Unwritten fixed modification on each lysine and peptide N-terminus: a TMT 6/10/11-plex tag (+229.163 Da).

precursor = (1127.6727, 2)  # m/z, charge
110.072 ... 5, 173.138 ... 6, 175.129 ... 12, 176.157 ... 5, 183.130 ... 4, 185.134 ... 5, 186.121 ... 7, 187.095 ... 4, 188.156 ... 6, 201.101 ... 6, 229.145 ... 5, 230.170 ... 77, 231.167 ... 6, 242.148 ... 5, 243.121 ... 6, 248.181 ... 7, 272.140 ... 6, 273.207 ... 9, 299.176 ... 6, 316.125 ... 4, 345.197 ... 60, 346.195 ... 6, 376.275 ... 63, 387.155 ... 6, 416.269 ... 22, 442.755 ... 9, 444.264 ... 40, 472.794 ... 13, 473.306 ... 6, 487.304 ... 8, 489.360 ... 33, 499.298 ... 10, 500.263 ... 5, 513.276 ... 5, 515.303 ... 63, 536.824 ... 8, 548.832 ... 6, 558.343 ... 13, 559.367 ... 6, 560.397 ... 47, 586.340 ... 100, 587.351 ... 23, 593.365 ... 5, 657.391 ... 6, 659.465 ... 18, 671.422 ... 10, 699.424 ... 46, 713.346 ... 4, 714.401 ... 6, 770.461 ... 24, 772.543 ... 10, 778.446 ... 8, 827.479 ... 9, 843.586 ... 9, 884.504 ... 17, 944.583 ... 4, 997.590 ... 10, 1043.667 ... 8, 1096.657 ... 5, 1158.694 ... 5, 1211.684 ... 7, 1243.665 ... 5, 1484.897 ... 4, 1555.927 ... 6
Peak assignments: 376.28 y1 +K, 489.36 y2 +L, 560.40 y3 +A, 659.47 y4 +V, 772.54 y5 +L, 843.59 y6 +A, 1043.67 y8 +AE, 1158.69 y9 +D, 1484.90 y13, 1555.93 y14 +A, 345.20 b1 +D, 444.26 b2 +V, 515.30 b3 +A, 586.34 b4 +A, 699.42 b5 +I, 770.46 b6 +A, 827.48 b7 +G, 884.50 b8 +G, 997.59 b9 +L, 1096.66 b10 +V, 1211.68 b11 +D, 416.27 a2, 487.30 a3, 558.34 a4, 242.15 internal VAA, 230.17 tag ion
Plausible peptides: {"DVAAIAGGLVDAEALVALK": 0.99}
Modifications: only the fixed ones
Elemental formula: C96[13C]8H178N22[15N]2O30
Theoretical neutral mass: 2253.3350 Da
Error: -1.8 ppm
Bonds covered: 17 of 18

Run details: This one is from Equus caballus. Recorded for this sample: strain: Warmblood; material: gluteus medius muscle; mixed groups: myofibrillar myopathy and control horses in one TMT10 set; extract: RIPA buffer protein extract, tryptic peptides. Digestion of the proteins employed trypsin. The spectra were recorded on Q Exactive HF.